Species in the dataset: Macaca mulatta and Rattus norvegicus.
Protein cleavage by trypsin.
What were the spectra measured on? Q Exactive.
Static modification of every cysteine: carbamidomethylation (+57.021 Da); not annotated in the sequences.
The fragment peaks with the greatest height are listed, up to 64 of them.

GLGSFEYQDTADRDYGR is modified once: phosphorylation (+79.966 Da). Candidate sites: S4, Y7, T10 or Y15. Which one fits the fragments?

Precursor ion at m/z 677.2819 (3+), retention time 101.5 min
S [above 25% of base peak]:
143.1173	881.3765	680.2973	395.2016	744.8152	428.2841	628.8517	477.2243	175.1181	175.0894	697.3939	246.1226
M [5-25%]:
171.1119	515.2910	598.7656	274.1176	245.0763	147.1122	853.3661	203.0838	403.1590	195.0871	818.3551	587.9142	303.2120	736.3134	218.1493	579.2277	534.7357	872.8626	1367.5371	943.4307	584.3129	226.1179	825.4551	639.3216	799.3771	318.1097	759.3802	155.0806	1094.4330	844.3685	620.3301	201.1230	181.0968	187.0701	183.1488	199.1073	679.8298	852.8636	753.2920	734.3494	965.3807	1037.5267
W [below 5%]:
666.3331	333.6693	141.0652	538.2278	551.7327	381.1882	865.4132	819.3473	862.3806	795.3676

Ion evidence (y11^2 at 680.2973, y12^2 at 744.8152 and y13^2 at 818.3551) fits S4, not Y7. y8^2 at 477.2243, y11^2 at 680.2973 and y12^2 at 744.8152 will fit S4 but will not fit T10. Checked against y3 at 395.2016, y11^2 at 680.2973 and y12^2 at 744.8152: S4 fits, no fit for Y15. S4 is the site: GLGS(ph)FEYQDTADRDYGR.

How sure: almost certain, 99%
Assigned peaks:
- 143.1173: a2
- 171.1119: b2
- 175.1181: y1
- 187.0701: int(AD)
- 333.6693: y5^2
- 395.2016: y3
- 477.2243: y8^2
- 534.7357: y9^2
- 598.7656: y10^2
- 666.3331: y5
- 680.2973: y11^2
- 744.8152: y12^2
- 818.3551: y13^2
- 852.8636: y14-98^2
- 881.3765: y15-98^2